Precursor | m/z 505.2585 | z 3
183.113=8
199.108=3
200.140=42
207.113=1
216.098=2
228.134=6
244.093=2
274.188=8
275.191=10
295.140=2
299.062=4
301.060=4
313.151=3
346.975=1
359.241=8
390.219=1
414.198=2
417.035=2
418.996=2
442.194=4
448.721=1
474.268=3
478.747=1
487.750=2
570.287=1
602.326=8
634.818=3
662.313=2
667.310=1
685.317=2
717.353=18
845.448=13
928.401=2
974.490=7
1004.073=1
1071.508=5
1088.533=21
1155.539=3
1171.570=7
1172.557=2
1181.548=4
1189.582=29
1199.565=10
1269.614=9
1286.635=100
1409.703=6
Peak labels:
359.241: y(3) +AIR
474.268: y(4) +D
602.326: y(5) +Q
717.353: y(6) +D
845.448: y(7) +K
974.490: y(8) +E
487.750: y(8)++
1088.533: y(9) +N
1189.582: y(10) +T
1286.635: y(11) +P
228.134: b(2) +NL
1155.539: b(10)
478.747: y(8)-H2O++
1071.508: y(9)-NH3
1171.570: y(10)-H2O
1172.557: y(10)-NH3
1269.614: y(11)-NH3
634.818: y(11)-H2O++
200.140: a(2)
199.108: internal-PT
216.098: internal-TN
244.093: internal-NE
295.140: internal-PTN-H2O
313.151: internal-PTN
442.194: internal-PTNE
570.287: internal-PTNEK
685.317: internal-PTNEKD
Interpretation: NLPTNEKDQDAIR
Match probability: 99%
Elemental formula: C62H104N20O24
Monoisotopic mass: 1512.7532 Da
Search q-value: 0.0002
Neutral mass: 1512.754 Da
Residues the ladder does not order: N1-L2, A11-R13

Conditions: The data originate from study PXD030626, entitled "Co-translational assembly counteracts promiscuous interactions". Source species: Saccharomyces cerevisiae. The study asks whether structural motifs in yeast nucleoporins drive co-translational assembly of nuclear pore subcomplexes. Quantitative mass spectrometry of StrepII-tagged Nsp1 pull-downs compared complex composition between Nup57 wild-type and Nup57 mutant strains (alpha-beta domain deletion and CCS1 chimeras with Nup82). Experimental condition: material: affinity pull-down eluate. Cleavage enzyme: trypsin. The measurements were made on Orbitrap Fusion Lumos. These are deconvoluted peaks, so an ion of higher charge, the precursor included, can appear at its 1+ m/z.